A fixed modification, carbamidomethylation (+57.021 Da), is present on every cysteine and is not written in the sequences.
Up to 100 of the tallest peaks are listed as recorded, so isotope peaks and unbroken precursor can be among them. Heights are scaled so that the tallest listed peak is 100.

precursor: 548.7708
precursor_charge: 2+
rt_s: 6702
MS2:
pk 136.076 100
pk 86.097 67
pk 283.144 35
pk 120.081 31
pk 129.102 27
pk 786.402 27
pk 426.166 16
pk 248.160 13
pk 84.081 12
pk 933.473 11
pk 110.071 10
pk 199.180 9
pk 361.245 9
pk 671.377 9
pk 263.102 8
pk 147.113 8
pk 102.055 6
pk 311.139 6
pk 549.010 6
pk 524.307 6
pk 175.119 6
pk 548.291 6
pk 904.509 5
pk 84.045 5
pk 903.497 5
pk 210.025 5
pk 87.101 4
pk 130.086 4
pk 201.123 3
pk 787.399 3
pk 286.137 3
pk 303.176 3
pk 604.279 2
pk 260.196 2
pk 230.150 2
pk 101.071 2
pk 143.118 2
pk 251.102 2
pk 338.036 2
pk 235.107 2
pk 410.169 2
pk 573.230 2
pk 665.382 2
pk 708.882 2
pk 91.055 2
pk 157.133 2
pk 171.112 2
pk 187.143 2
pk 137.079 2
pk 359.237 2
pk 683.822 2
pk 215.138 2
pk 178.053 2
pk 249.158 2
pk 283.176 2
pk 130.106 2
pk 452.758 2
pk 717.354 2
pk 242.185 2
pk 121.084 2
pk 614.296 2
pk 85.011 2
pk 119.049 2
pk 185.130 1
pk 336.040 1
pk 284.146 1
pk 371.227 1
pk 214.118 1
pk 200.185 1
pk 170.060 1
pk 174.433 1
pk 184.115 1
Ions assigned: 84.081 imm. K-17 | 86.097 imm. L/I | 87.101 imm. L/I isotope | 120.081 imm. F | 121.084 imm. F isotope | 129.102 y1-18 | 130.086 y1-17 | 130.106 y1-18 isotope | 136.076 imm. Y | 137.079 imm. Y isotope | 147.113 y1 | 187.143 int(IT-28) | 215.138 int(IT) | 230.150 y2-18 | 235.107 int(FD-28) | 248.160 y2 | 263.102 int(FD) | 283.144 a2 | 284.146 a2 isotope | 311.139 b2 | 361.245 y3 | 410.169 int(FDF) | 426.166 b3 | 524.307 y4 | 573.230 b4 | 671.377 y5 | 786.402 y6 | 787.399 y6 isotope | 933.473 y7
Assignment: YFDFYITK
Estimated confidence: secure, 99%
Modified residues: none; Formula: C56H73N9O14; Mass error: -0.6 ppm; Bonds covered: 7 of 7; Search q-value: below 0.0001; Observed mass: 1095.527 Da

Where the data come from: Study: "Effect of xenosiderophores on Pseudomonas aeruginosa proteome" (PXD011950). In terms of species, the sample is from Pseudomonas aeruginosa PAO1. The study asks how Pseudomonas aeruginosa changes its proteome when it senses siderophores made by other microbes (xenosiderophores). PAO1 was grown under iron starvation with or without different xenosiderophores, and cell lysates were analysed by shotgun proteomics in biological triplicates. Recorded for this sample: strain: PAO1; material: cell lysate; medium: iron-starvation medium. Protease for the digest: trypsin. The instrument used was Q Exactive.